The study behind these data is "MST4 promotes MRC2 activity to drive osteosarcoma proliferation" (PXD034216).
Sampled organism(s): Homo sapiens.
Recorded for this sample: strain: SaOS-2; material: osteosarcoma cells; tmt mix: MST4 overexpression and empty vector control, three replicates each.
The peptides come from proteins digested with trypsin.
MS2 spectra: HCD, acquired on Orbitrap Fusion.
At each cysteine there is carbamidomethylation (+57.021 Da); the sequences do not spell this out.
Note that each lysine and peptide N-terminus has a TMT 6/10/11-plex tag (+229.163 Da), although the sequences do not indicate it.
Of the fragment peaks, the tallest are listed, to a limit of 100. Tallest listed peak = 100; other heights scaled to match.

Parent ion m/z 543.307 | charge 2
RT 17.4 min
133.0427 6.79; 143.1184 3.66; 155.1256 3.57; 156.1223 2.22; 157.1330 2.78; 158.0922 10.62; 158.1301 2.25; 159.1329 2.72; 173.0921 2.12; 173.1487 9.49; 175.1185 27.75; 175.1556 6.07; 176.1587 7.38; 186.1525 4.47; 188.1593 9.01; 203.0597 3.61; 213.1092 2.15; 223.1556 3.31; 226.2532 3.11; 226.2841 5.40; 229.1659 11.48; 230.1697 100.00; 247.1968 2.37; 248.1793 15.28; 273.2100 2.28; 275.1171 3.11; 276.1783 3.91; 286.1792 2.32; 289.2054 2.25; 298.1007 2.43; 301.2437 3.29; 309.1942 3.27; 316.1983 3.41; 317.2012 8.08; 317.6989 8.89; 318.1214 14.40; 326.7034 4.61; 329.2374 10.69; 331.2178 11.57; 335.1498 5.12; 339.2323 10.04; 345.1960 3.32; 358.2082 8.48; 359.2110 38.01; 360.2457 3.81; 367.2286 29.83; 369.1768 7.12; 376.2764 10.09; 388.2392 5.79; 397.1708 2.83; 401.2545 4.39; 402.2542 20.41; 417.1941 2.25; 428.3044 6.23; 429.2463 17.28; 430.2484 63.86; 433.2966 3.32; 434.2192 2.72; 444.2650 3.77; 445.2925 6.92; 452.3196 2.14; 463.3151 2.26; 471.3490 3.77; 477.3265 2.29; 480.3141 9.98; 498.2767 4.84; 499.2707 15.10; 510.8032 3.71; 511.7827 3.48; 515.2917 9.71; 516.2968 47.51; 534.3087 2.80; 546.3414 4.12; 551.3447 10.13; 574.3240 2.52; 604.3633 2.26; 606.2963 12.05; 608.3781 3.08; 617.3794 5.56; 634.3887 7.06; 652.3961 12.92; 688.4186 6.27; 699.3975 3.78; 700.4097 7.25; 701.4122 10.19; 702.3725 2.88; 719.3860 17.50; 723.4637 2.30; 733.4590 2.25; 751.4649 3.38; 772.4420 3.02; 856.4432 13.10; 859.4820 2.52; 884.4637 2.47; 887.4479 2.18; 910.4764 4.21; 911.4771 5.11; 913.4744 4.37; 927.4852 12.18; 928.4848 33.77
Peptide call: HIATVCR
Confidence: very strong, 99%
Alternatives: none close
Molecular formula: C43[13C]4H81N14[15N]O12S
Theoretical neutral mass: 1084.6014 Da
Cleavages seen: 6 of 6
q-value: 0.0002
Protein's organism: Homo sapiens
Fragment annotation: 230.1697 [intact tag]; 367.2286 [b1]; 175.1185 [y1]; 719.3860 [y6]; 318.1214 [y2-17]; 652.3961 [b4]; 606.2963 [y5]; 158.0922 [y1-17]; 551.3447 [b3]; 339.2323 [a1]; 480.3141 [b2]; 317.6989 [b4-18^2]; 634.3887 [b4-18]; 133.0427 [imm. C(cam)]; 335.1498 [y2]; 326.7034 [b4^2]; 751.4649 [b5]; 534.3087 [prec-18^2]; 434.2192 [y3]; 417.1941 [y3-17]; 733.4590 [b5-18]; 452.3196 [a2]